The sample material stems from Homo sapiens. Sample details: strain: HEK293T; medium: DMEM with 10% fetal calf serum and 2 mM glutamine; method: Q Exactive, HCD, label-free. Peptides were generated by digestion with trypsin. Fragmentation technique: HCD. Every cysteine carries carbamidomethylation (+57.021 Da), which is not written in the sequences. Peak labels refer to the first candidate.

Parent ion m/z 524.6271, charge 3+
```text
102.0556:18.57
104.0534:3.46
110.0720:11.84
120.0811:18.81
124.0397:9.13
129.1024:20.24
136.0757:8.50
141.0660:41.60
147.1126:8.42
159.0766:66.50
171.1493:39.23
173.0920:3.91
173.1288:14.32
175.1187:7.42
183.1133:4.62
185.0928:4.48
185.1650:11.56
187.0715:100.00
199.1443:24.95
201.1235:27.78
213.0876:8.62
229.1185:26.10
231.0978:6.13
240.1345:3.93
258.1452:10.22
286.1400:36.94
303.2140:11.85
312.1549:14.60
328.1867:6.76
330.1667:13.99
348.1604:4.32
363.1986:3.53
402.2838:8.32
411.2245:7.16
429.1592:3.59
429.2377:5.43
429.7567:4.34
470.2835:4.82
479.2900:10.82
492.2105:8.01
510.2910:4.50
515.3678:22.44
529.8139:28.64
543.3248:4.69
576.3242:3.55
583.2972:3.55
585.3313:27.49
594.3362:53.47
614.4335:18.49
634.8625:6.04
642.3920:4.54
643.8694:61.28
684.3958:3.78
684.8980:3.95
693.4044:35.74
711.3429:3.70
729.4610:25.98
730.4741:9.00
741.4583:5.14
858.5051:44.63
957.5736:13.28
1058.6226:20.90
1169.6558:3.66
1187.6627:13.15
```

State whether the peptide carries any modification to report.
No modifications to list.

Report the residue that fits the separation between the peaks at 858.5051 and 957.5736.
The step is 99.0685; valine (V) has residue mass 99.0684 and matches it.

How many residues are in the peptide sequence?
Residue count: 14.

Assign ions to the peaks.
147.1126: y(1) | 303.2140: y(2) | 402.2838: y(3) | 515.3678: y(4) | 614.4335: y(5) | 729.4610: y(6) | 858.5051: y(7) | 429.7567: y(7)(2+) | 957.5736: y(8) | 479.2900: y(8)(2+) | 1058.6226: y(9) | 529.8139: y(9)(2+) | 1187.6627: y(10) | 594.3362: y(10)(2+) | 643.8694: y(11)(2+) | 693.4044: y(12)(2+) | 187.0715: b(2) | 286.1400: b(3) | 129.1024: y(1)-H2O | 470.2835: y(8)-H2O(2+) | 1169.6558: y(10)-H2O | 585.3313: y(10)-H2O(2+) | 634.8625: y(11)-H2O(2+) | 684.3958: y(12)-H2O(2+) | 159.0766: a(2) | 258.1452: a(3) | 171.1493: int. VV-CO | 173.1288: int. TV-CO | 183.1133: int. TV-H2O | 199.1443: int. VV | 201.1235: int. TV | 213.0876: int. ET-H2O | 229.1185: int. EV | 231.0978: int. ET | 312.1549: int. VET-H2O | 328.1867: int. EVV | 330.1667: int. VET | 429.2377: int. VVET | 102.0556: immonium E | 684.8980: y(12)-H2O(2+) iso1

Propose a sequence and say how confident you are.
GEVVETVEDVIVRK (confident)

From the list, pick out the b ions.
b2 and b3.

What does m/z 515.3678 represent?
At m/z 515.3678: y(4), corresponding to the last 4 residues (IVRK), charge 1+.

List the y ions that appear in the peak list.
y1, y2, y3, y4, y5, y6, y7, y8, y9, y10, y11 and y12.